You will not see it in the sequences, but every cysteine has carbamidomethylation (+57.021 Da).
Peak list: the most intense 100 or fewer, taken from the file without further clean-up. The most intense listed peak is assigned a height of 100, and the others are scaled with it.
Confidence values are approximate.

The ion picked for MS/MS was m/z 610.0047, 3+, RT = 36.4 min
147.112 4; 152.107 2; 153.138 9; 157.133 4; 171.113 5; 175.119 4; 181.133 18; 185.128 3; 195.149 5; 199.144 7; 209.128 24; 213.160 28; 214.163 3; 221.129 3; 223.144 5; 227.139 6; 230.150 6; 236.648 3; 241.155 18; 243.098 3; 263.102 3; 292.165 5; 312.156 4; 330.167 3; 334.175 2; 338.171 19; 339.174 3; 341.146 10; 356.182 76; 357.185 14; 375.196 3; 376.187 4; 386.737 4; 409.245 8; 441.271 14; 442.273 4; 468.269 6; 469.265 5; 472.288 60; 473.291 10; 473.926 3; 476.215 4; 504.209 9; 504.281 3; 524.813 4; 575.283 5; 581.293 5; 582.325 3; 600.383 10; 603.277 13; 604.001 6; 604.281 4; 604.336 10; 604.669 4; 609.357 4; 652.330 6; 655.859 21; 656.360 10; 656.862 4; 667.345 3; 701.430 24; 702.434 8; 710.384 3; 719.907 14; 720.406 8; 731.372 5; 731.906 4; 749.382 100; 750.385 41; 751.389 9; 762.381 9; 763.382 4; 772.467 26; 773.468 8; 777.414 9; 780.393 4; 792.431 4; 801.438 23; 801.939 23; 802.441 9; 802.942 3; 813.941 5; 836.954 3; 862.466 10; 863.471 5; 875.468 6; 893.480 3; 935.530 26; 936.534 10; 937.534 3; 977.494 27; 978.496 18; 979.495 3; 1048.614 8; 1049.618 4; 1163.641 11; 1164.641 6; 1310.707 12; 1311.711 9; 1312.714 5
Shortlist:
* [Acetyl]-LAYKFDIYATKPLSR, probability 0.85
* something unlisted, probability 0.15
Monoisotopic mass: 1826.9931 Da
Share of listed intensity explained: 45%
Cleavages seen: 12 of 14
Species: Flavobacterium johnsoniae
Neutral mass: 1826.992 Da
Order not fixed by the main ion series: P12-S14
What each peak is: y1 at 175.119; a2 at 199.144; b2-H2O at 209.128; b2 at 227.139; y4(2+) at 236.648; int(FDI) at 376.187; y7(2+) at 386.737; y8(2+) at 468.269; y4 at 472.288; y4 iso1 at 473.291; int(KFDI) at 504.281; y9(2+) at 524.813; y10(2+) at 582.325; y5 at 600.383; parent-H2O(3+) at 604.001; parent-H2O(3+) iso1 at 604.336; parent-H2O(3+) iso2 at 604.669; y11(2+) at 655.859; y11(2+) iso1 at 656.360; y11(2+) iso2 at 656.862; y6 at 701.430; y6 iso1 at 702.434; y12(2+) at 719.907; y12(2+) iso1 at 720.406; b6-H2O at 762.381; b6-H2O iso1 at 763.382; y7 at 772.467; y7 iso1 at 773.468; b6 at 780.393; y13-H2O(2+) at 792.431; y13(2+) at 801.438; y13(2+) iso1 at 801.939; y13(2+) iso2 at 802.441; y13(2+) iso3 at 802.942; y14(2+) at 836.954; b7-H2O at 875.468; b7 at 893.480; y8 at 935.530; y8 iso1 at 936.534; y8 iso2 at 937.534; y9 at 1048.614; y9 iso1 at 1049.618; y10 at 1163.641; y10 iso1 at 1164.641; y11 at 1310.707; y11 iso1 at 1311.711; y11 iso2 at 1312.714

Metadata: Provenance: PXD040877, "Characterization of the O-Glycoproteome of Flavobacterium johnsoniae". The sample analysed here came from Flavobacterium johnsoniae UW101. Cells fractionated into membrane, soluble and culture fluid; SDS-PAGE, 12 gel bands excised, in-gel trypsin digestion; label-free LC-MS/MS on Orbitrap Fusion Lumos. The sample: strain: UW101; extract: SDS-PAGE gel bands, trypsin digest. Protein cleavage by trypsin. The instrument in this experiment was Orbitrap Fusion Lumos.